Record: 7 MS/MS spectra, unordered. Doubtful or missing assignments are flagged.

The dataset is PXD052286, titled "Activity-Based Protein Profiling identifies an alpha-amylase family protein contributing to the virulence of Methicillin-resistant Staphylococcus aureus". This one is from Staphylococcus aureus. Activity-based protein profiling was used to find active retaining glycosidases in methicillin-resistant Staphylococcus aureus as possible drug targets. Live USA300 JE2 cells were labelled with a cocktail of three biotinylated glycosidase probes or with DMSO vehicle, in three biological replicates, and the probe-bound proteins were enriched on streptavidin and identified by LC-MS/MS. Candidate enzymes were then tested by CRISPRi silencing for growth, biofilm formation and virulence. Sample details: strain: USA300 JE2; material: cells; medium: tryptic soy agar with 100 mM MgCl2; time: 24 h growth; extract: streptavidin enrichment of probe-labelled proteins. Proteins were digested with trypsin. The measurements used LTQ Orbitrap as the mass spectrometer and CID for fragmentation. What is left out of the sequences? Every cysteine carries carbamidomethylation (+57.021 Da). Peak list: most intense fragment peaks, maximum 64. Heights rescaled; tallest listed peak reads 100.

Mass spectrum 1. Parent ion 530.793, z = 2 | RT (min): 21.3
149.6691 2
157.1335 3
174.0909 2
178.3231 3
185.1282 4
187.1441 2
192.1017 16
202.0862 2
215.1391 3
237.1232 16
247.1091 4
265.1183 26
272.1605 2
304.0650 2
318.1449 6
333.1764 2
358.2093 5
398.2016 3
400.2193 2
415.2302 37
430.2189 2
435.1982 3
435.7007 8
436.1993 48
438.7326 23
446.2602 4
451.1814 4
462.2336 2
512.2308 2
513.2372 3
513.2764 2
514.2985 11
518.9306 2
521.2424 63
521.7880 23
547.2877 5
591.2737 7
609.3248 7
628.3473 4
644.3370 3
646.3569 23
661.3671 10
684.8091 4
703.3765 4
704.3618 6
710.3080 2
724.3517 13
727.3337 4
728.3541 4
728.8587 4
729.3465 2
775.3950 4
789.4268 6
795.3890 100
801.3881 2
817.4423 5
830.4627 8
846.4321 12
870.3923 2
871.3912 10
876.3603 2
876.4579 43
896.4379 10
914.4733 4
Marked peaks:
- a2, 157.1335
- b2, 185.1282
- b3, 272.1605
- y3, 358.2093
- y4-17, 398.2016
- b4, 400.2193
- y4, 415.2302
- y8-17^2, 430.2189
- y8^2, 438.7326
- SQFV internal, 462.2336
- y5, 514.2985
- precursor-18^2, 521.7880
- b5, 547.2877
- b6-18, 628.3473
- y6-17, 644.3370
- b6, 646.3569
- y6, 661.3671
- b7, 703.3765
- y7, 789.4268
- y8, 876.4579
- b9, 914.4733
Peptide matches:
#1 AISQFVGPNK (firm)
Modified residues: none | Protein: NAD-specific glutamate dehydrogenase (gluD, Q99VD0) | Order not shown by the fragments: A1-I2, P8-N9

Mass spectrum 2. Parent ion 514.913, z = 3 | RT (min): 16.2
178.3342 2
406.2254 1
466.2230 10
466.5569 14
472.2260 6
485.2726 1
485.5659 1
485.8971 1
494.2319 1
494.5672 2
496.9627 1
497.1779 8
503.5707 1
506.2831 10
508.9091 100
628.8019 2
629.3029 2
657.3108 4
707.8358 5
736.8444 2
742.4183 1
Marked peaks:
- y12^3, 472.2260
- precursor-18^3, 508.9091
- y10^2, 628.8019
- y10^2 M+1, 629.3029
- y11^2, 657.3108
- y12^2, 707.8358
Peptide matches:
#1 AGTGCYVSISEDKR (tentative)

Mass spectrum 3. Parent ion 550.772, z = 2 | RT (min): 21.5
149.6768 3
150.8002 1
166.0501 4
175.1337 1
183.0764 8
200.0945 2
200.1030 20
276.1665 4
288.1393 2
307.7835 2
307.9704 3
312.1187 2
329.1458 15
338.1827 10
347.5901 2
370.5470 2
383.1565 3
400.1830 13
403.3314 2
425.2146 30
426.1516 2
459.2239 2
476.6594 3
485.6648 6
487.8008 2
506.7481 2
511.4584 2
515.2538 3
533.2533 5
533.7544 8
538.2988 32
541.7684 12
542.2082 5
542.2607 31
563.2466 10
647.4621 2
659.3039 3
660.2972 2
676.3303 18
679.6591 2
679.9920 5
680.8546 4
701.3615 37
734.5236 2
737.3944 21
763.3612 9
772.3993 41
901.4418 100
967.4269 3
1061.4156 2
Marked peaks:
- b2-17, 183.0764
- b2, 200.1030
- b3-17, 312.1187
- b3, 329.1458
- y2, 338.1827
- b4-17, 383.1565
- b4, 400.1830
- y3, 425.2146
- y8^2, 515.2538
- y4, 538.2988
- precursor-18^2, 541.7684
- precursor-17^2, 542.2607
- b5, 563.2466
- b6-17, 659.3039
- b6, 676.3303
- y5, 701.3615
- b7, 763.3612
- y6, 772.3993
- y7, 901.4418
Peptide matches:
#1 AQEAYLSYR (firm)
Modified residues: none | Order not shown by the fragments: Y8-R9

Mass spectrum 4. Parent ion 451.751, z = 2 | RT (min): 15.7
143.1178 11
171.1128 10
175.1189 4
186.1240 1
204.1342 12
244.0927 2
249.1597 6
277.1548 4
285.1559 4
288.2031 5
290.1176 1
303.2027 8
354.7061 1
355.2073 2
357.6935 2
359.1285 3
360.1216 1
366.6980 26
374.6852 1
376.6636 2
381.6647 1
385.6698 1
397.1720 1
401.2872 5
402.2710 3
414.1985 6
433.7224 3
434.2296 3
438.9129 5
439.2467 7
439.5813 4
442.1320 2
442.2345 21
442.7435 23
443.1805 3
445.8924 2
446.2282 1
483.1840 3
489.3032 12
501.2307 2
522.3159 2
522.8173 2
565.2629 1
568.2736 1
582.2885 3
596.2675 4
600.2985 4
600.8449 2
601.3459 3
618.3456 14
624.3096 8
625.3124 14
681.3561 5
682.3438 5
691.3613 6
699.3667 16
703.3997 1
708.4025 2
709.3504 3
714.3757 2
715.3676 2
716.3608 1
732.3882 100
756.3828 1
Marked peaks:
- a2, 143.1178
- b2, 171.1128
- y2-18, 186.1240
- y2, 204.1342
- NE internal, 244.0927
- b3, 285.1559
- y3, 303.2027
- y7-18^2, 357.6935
- y7^2, 366.6980
- b4-17, 397.1720
- y4, 402.2710
- b4, 414.1985
- precursor-18^2, 442.7435
- y5, 489.3032
- b5, 501.2307
- b6-18, 582.2885
- b6, 600.2985
- y6, 618.3456
- b7-18, 681.3561
- b7-17, 682.3438
- b7, 699.3667
- y7-18, 714.3757
- y7-17, 715.3676
- y7, 732.3882
- b8, 756.3828
Peptide matches:
#1 GINESVVGK (firm)
Modified residues: none | Order not shown by the fragments: G1-I2

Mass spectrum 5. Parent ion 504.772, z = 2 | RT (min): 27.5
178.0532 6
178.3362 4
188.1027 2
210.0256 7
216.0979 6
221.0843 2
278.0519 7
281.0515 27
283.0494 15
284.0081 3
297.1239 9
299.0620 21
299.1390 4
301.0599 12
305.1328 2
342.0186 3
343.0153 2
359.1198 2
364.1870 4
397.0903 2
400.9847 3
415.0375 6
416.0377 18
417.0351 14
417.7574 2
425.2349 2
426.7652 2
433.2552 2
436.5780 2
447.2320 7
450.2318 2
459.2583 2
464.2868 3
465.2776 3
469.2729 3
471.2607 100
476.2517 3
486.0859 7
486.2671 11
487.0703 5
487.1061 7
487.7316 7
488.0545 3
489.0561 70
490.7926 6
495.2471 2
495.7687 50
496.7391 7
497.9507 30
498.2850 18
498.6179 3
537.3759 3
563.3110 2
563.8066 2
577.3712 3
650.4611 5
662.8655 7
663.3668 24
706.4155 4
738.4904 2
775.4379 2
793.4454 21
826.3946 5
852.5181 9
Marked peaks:
- a2, 188.1027
- b2, 216.0979
- y4, 464.2868
- precursor-18^2, 495.7687
- y5, 577.3712
- y6, 706.4155
- y7-18, 775.4379
- y7, 793.4454
Peptide matches:
#1 NTSEIGLFK (good)
Modified residues: none | Protein: Alanine--tRNA ligase (alaS, P67010) | Order not shown by the fragments: N1-T2, G6-K9

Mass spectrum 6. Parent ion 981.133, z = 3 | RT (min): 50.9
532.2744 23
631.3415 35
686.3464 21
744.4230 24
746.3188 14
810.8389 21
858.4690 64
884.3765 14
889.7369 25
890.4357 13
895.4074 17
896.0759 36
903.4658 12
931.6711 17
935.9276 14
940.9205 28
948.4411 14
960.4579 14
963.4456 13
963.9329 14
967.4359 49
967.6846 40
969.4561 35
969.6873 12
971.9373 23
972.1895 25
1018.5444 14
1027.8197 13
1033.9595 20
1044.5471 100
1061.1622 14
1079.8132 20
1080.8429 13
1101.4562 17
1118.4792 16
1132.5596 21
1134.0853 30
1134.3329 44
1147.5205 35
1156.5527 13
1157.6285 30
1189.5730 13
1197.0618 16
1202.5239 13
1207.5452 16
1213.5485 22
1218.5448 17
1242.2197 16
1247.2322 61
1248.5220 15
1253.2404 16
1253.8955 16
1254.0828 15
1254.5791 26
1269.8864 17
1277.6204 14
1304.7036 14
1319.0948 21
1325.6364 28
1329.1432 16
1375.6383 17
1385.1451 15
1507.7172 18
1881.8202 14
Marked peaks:
- y4, 532.2744
- y5, 631.3415
- y6, 744.4230
- b13-17^2, 746.3188
- b14-17^2, 810.8389
- y7, 858.4690
- b15-17^2, 884.3765
- y14^2, 903.4658
- b16-17^2, 940.9205
- b17-17^2, 1033.9595
- y8, 1044.5471
- b10-18, 1118.4792
- b19-17^2, 1147.5205
- y9, 1157.6285
- y19^2, 1189.5730
- b20-17^2, 1197.0618
- b21-18^2, 1254.0828
- b21-17^2, 1254.5791
- y10, 1304.7036
- b22-17^2, 1319.0948
- y22^2, 1325.6364
Peptide matches:
#1 QYGSQDQETVEKDEFIWNLVDEIR (good)
Modified residues: none | Protein: Threonine--tRNA ligase (thrS, P67584) | Order not shown by the fragments: Q1-Y2, G3-Q5, D6-V10, E11-E14, D21-R24

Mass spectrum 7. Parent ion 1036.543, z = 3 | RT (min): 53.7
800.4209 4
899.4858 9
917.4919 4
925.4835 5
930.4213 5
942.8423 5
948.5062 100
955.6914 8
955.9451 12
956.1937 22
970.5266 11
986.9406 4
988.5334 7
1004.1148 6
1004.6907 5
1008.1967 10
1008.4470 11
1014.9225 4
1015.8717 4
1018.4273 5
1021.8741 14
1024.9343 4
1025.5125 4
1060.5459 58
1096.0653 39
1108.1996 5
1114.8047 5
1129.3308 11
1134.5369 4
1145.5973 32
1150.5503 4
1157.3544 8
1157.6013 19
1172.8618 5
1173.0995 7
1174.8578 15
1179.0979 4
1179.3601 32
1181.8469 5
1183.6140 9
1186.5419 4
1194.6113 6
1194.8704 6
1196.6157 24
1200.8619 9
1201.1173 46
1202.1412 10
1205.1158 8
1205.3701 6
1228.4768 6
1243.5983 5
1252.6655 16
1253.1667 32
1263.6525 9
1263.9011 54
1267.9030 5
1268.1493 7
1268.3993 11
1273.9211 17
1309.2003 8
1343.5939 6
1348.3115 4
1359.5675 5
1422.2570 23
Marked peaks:
- b7-18, 800.4209
- b8-18, 899.4858
- b8, 917.4919
- y18^2, 925.4835
- y28^3, 948.5062
- b9-18, 970.5266
- b9, 988.5334
- y21^2, 1060.5459
- y22^2, 1096.0653
- y23^2, 1145.5973
- y24^2, 1202.1412
- y25^2, 1252.6655
- y25^2 M+1, 1253.1667
- y26^2, 1309.2003
- y28^2, 1422.2570
Peptide matches:
#1 TYPEITLVAGNVATAEATKDLFEAGADIVK (good)
Modified residues: none | Protein: Inosine-5'-monophosphate dehydrogenase (guaB, P65169) | Order not shown by the fragments: T1-Y2, P3-E4, G10-V12, A13-K30